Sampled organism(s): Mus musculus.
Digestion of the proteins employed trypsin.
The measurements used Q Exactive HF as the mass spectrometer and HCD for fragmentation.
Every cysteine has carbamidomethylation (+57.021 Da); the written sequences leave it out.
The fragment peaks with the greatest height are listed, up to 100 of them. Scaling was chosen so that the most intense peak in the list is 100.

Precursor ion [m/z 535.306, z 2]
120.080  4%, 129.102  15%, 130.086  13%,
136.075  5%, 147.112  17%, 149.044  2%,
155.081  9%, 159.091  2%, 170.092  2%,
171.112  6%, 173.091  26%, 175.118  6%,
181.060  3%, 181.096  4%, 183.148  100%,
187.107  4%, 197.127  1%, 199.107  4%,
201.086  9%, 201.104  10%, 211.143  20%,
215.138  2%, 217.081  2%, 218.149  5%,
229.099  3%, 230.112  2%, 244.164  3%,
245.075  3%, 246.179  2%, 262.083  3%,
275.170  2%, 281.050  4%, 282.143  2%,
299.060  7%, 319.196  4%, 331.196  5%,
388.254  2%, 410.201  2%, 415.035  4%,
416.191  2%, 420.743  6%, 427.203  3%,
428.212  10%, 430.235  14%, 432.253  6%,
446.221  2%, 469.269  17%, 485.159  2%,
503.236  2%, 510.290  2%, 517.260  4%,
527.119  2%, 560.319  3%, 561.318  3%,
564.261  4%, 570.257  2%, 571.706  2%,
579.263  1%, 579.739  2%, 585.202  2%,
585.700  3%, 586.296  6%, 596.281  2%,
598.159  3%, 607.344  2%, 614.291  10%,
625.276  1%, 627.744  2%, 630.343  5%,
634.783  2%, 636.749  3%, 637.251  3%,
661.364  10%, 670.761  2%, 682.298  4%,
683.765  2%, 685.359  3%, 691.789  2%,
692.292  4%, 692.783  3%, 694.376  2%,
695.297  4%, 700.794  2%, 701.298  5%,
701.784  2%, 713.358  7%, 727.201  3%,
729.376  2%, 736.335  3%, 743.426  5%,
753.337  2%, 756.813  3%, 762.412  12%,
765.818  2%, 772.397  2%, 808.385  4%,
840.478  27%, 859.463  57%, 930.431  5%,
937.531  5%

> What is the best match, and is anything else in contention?
  PIPTTQWVK, probability 99%

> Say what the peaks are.
129.102 [y1-18], 130.086 [y1-17], 147.112 [y1], 159.091 [W immonium], 171.112 [internal PT-28], 181.096 [internal PT-18], 183.148 [a2], 199.107 [internal PT], 211.143 [b2], 230.112 [internal TQ], 246.179 [y2], 416.191 [internal TQW], 428.212 [internal PTTQ], 430.235 [y7(2+)], 510.290 [b5], 560.319 [y4], 614.291 [internal PTTQW], 661.364 [y5], 713.358 [internal PTTQWV], 762.412 [y6], 859.463 [y7]

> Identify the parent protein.
Titin (Ttn, A2ASS6), residues 24360 to 24368.

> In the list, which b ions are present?
b2 and b5.